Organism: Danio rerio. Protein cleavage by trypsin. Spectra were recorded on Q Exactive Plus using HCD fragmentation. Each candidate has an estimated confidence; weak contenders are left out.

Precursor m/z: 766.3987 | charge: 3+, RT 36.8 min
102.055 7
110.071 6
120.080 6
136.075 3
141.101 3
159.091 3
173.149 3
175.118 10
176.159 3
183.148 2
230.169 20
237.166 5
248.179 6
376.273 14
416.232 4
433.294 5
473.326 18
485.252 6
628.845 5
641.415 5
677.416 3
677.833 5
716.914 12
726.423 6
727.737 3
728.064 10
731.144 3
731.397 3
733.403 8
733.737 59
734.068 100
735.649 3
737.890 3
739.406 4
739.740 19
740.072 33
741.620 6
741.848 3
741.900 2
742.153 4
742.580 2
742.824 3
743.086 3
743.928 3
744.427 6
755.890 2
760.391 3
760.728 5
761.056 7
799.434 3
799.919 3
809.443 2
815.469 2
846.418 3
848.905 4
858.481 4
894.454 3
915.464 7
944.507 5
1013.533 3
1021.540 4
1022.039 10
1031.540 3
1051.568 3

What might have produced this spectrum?
[TMT6plex]-GES[Phospho]VEK[TMT6plex]ANEAAALVSQR
Confidence in the match: 98%
Alternative assignments: none found

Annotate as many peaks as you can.
175.118 = y1, 744.427 = y7, 815.469 = y8, 944.507 = y9, 743.928 = y12++, 416.232 = b2, 726.423 = y7-H2O, 485.252 = b3-H3PO4, 799.434 = b12-H3PO4++, 733.737 = prec-H3PO4+++, 760.391 = prec-H2O+++, 760.728 = prec-NH3+++, 102.055 = E immonium, 230.169 = intact tag, 734.068 = prec-H3PO4+++ 13C, 761.056 = prec-NH3+++ 13C